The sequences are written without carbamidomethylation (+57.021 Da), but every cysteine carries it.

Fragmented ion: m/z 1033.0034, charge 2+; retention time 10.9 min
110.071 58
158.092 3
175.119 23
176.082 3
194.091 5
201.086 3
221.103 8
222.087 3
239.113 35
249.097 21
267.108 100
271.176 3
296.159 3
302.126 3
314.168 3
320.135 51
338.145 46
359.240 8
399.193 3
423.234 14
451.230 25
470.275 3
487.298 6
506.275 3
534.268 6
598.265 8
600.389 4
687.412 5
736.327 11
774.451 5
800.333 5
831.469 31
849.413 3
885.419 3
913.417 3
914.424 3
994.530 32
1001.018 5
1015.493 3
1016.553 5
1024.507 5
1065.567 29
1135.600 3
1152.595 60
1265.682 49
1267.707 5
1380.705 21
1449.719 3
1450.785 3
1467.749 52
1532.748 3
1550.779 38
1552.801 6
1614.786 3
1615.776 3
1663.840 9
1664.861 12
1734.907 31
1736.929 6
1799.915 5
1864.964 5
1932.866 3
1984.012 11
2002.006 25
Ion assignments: 175.12 = y1 | 359.24 = y3 | 487.30 = y4 | 600.39 = y5 | 687.41 = y6 | 774.45 = y7 | 831.47 = y8 | 994.53 = y9 | 1065.57 = y10 | 1152.60 = y11 | 1265.68 = y12 | 1380.71 = y13 | 1467.75 = y14 | 1614.79 = y15 | 267.11 = b2 | 338.15 = b3 | 451.23 = b4 | 598.27 = b5 | 800.33 = b7 | 913.42 = b8 | 158.09 = y1-17 | 271.18 = y2-17 | 470.28 = y4-17 | 1449.72 = y14-18 | 1550.78 = y15-64 | 1734.91 = y17-64 | 249.10 = b2-18 | 320.14 = b3-18 | 534.27 = b5-64 | 736.33 = b7-64 | 849.41 = b8-64 | 239.11 = a2 | 423.23 = a4 | 885.42 = a8 | 201.09 = int(EA) | 296.16 = int(EAL-18) | 314.17 = int(EAL) | 110.07 = imm. H | 914.42 = b8 M+1 | 1615.78 = y15 M+1
Candidate sequences:
1) HEALM[+15.9949]SDLSAYGSSIQALR, probability 0.99
Formula: C87H141N25O31S | Monoisotopic mass: 2063.9946 Da | Matched intensity: 85% | Bond coverage: 16 of 18 | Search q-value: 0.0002 | Measured neutral mass: 2063.992 Da | Order taken from the database: H1-E2, A17-L18

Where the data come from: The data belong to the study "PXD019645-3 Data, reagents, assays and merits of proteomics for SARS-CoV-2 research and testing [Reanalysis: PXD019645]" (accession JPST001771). Sample details: material: cells. Protease used: trypsin. Instrument: Orbitrap Fusion Lumos.